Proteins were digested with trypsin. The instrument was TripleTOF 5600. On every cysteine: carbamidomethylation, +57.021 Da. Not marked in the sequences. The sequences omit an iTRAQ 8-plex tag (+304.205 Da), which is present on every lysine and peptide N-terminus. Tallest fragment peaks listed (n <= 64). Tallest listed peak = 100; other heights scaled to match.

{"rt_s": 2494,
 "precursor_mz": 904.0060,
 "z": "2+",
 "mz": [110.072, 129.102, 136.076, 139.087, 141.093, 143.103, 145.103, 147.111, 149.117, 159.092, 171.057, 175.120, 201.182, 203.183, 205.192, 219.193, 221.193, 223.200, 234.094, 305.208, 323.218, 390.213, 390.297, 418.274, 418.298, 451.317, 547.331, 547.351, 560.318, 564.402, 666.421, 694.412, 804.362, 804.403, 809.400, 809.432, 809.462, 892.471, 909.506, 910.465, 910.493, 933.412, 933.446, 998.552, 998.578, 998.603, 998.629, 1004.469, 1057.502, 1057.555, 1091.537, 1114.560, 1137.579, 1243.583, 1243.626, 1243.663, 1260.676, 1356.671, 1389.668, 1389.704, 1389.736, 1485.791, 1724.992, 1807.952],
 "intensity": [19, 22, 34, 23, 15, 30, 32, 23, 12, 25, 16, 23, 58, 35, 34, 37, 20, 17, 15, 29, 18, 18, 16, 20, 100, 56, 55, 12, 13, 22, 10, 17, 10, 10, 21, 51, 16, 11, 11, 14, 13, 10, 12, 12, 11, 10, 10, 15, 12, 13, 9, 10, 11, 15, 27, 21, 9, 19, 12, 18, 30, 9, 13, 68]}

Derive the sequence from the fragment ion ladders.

At charge 2+, a precursor m/z of 904.0060 gives a neutral mass of 1805.997 Da.

Here is the y series, read from the C-terminus and starting from water plus a proton (19.018):
y1 451.317: +432.299 = K(+304.21)
y2 564.402: +113.085 = L/I
y(n) 998.578: +434.176 = an unresolved gap
y(n) 1260.676: +262.098 = tentatively D + F, or M + M, order unknown
y(n) 1389.736: +129.060 = E
Intact peptide (MH+) less the final y ion: 417.27 = L/I with the terminal +304.21

The b series goes from the N-terminus, and its starting value is a proton (1.007):
b1 418.298: +417.291 = L/I with the terminal +304.21
b2 547.331: +129.033 = E
b3 694.412: +147.081 = F
b4 809.432: +115.020 = D
b5 910.493: +101.061 = T
b6 1057.555: +147.062 = F
b7 1114.560: +57.005 = G
How far from the last b ion to MH+ minus water? 674.43 = an unresolved gap

Joining the ladders at b 1114.560 and y 564.402: 129.05 = E

The matched peptide is IEFDTFGELK, calculated mass 1806.002 Da. The ladders do not distinguish L from I.

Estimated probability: 0.99
Peak annotations:
390.297  a1
418.298  b1
451.317  y1
547.331  b2
564.402  y2
666.421  a3
694.412  b3
809.432  b4
892.471  b5-H2O
910.493  b5
998.578  y6
1057.555  b6
1114.560  b7
1243.626  b8
1243.663  y8-NH3
1260.676  y8
1389.736  y9